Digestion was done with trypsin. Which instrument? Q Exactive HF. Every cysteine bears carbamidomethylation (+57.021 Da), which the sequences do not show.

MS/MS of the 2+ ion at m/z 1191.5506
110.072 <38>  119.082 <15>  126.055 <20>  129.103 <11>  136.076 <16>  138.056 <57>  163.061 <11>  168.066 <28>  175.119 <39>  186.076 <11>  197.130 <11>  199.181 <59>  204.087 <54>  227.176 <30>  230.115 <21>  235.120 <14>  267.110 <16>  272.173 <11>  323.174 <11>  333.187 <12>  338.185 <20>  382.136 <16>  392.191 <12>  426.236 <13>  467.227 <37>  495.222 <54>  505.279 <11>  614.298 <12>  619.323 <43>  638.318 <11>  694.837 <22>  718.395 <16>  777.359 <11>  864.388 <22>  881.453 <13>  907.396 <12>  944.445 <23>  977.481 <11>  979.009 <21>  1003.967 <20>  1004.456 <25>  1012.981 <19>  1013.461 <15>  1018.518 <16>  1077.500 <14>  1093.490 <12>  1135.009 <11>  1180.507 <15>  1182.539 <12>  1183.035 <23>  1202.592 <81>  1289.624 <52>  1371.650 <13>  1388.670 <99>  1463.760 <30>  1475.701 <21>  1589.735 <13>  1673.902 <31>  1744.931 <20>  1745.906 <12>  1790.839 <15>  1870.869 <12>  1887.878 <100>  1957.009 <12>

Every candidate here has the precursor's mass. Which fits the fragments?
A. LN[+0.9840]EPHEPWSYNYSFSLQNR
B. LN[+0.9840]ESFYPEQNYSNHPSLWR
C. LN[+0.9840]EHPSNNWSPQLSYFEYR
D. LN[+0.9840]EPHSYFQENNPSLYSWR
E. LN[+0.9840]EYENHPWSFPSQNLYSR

LN[+0.9840]EHPSNNWSPQLSYFEYR, choice C. In terms of matched b and y ions, the counts are 6 for A, 5 for B, 21 for C, 5 for D and 4 for E.

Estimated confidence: confident, 98%
Fragment annotation: 175.119: y1 | 338.185: y2 | 467.227: y3 | 614.298: y4 | 777.359: y5 | 864.388: y6 | 977.481: y7 | 1202.592: y9 | 1289.624: y10 | 1475.701: y11 | 1589.735: y12 | 1790.839: y14 | 1887.878: y15 | 944.445: y15^2+ | 1012.981: y16^2+ | 1077.500: y17^2+ | 1135.009: y18^2+ | 495.222: b4 | 907.396: b8 | 1093.490: b9 | 1180.507: b10 | 1870.869: y15-NH3 | 1003.967: y16-H2O^2+ | 1004.456: y16-NH3^2+ | 1182.539: precursor-H2O^2+ | 1183.035: precursor-NH3^2+ | 235.120: internal HP | 267.110: internal EH | 382.136: internal N[+0.9840]EH | 426.236: internal SPQL | 110.072: imm. H | 136.076: imm. Y